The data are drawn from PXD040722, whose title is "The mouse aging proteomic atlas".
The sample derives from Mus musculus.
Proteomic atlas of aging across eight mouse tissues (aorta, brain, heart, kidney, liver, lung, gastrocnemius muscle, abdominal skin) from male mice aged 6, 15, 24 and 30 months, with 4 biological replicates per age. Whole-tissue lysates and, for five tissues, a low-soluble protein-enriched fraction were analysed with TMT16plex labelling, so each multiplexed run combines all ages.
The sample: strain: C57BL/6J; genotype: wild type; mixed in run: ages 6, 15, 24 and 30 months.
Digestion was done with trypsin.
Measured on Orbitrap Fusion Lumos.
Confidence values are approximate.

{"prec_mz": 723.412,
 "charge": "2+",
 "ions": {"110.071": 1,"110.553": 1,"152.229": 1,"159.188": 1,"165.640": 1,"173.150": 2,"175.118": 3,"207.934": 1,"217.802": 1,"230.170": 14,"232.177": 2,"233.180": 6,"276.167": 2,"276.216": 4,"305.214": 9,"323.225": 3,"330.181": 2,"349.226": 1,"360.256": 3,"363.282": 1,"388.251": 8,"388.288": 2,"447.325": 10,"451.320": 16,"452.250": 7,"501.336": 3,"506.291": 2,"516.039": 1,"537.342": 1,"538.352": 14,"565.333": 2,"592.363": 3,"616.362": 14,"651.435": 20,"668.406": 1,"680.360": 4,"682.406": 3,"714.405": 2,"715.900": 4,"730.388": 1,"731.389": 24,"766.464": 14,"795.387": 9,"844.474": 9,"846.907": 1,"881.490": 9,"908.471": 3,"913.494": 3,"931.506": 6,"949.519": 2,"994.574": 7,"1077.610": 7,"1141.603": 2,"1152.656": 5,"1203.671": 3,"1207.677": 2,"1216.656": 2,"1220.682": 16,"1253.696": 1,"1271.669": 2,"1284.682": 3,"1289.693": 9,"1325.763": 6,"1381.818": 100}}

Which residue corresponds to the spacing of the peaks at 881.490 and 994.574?
Taking the difference yields 113.084, in agreement with leucine or isoleucine (L/I), residue mass 113.084.

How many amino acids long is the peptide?
The peptide has 7 residues.

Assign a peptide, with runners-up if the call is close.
{"(+304.21)-M(+15.99)IDDLSK(+304.21)": "99%"}

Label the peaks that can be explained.
451.320 -> y1 | 538.352 -> y2 | 651.435 -> y3 | 766.464 -> y4 | 881.490 -> y5 | 994.574 -> y6 | 452.250 -> b1 | 565.333 -> b2 | 680.360 -> b3 | 795.387 -> b4 | 908.471 -> b5 | 501.336 -> b2-CH4SO | 616.362 -> b3-CH4SO | 731.389 -> b4-CH4SO | 844.474 -> b5-CH4SO | 931.506 -> b6-CH4SO | 537.342 -> a2 | 714.405 -> p-H2O 2+ | 305.214 -> whole tag

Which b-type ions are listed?
b1, b2, b3, b4 and b5.

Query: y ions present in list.
y1, y2, y3, y4, y5 and y6.

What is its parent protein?
Ryanodine receptor 1 (Ryr1, E9PZQ0), residues 3674 to 3680.

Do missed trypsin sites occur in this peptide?
Zero missed sites.